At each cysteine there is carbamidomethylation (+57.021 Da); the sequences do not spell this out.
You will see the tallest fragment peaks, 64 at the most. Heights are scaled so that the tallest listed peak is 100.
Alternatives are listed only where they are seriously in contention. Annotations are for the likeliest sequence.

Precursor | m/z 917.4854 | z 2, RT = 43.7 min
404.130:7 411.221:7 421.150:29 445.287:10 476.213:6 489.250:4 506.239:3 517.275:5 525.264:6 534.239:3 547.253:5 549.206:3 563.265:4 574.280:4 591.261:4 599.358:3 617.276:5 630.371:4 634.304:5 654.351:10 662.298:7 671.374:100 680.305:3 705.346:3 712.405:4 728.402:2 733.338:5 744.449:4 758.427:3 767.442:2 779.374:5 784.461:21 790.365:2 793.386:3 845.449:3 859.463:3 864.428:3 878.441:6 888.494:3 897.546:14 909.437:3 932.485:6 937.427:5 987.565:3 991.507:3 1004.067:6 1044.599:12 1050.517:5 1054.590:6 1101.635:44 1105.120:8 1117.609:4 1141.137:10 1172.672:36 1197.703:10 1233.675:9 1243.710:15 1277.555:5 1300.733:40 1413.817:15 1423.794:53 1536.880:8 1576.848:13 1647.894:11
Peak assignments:
y6 671.37
y7 +I 784.46
y8 +I 897.55
y10 +GF 1101.64
y11 +A 1172.67
y12 +A 1243.71
y13 +G 1300.73
y14 +L 1413.82
y15 +M(diox) 1576.85
y16 +A 1647.89
b4 534.24
b5 +G 591.26
b6 +A 662.30
b7 +A 733.34
b8 +G 790.37
b9 +F 937.43
b10 +I 1050.52
y6-NH3 654.35
a5 563.27
a6 634.30
a7 705.35
a9 909.44
Assignment: WAM(diox)LGAAGFIIPEALNK (85%)
Modifications: dioxidation on M3
Calculated mass: 1832.9495 Da
Backbone bonds with an ion: 11 of 16
Measured neutral mass: 1832.956 Da
Residues the ladder does not order: P12-K17

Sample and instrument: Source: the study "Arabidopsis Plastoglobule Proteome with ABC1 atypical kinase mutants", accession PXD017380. Sample species: Arabidopsis thaliana. The sample: strain: Col-0; time: 2.5 weeks growth; medium: soil, 16 hour photoperiod. The enzyme used for digestion was trypsin. The mass spectrometer was Q Exactive.